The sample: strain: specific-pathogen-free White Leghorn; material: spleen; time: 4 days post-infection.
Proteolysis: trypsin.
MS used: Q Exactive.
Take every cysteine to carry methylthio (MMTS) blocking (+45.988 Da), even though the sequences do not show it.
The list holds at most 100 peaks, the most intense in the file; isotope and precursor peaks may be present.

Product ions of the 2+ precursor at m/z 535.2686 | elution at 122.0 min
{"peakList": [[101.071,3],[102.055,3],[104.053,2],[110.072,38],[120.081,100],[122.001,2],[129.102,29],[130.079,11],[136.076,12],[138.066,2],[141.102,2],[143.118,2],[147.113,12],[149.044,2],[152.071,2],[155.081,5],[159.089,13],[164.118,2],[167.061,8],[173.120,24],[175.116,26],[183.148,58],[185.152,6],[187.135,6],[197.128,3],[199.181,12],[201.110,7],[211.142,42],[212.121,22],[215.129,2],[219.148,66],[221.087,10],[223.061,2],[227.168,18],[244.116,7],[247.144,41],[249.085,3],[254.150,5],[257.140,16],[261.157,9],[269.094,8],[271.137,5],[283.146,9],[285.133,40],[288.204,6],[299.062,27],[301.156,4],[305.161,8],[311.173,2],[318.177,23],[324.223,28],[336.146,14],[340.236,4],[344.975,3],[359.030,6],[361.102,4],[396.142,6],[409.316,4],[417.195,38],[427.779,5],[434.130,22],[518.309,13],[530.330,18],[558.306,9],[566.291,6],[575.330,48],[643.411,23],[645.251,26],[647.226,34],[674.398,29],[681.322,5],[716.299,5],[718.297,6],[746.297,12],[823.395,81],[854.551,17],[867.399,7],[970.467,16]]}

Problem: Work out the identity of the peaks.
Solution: 120.081 imm. F, 219.148 a_2, 247.144 b_2, 254.150 internal VGP, 305.161 y_2-NH3, 396.142 b_3, 518.309 y_4, 558.306 y_5-NH3, 575.330 y_5, 674.398 y_6, 823.395 y_7, 970.467 y_8

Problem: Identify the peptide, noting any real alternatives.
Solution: VFCVGPVFR
Confidence: 0.99
Could also be: none

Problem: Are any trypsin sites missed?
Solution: No site was missed.